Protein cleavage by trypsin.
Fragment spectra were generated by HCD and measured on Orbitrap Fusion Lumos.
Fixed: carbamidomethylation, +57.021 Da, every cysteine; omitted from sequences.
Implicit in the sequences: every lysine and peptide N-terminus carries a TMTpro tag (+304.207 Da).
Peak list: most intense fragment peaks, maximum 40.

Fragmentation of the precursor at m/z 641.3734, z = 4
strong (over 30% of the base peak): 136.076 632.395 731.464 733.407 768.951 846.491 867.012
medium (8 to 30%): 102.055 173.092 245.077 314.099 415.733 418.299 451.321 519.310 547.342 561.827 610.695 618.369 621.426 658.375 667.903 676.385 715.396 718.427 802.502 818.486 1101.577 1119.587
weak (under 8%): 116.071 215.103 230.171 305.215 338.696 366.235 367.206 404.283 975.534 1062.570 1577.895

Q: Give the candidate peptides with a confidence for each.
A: LEEGPPVTTVLTREDGLK (99%)

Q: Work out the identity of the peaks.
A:
102.055  imm(E)
245.077  ED internal
305.215  whole tag
418.299  b1
451.321  y1
547.342  b2
561.827  y7 2+
610.695  y14 3+
618.369  y8 2+
621.426  y3
658.375  b3-H2O
667.903  y9 2+
676.385  b3
715.396  b4-H2O
718.427  y10 2+
733.407  b4
768.951  y11 2+
818.486  y12 2+
867.012  y13 2+

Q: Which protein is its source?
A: Pyruvate dehydrogenase E1 component subunit alpha, somatic form, mitochondrial (Pdha1, P35486), residues 46 to 63.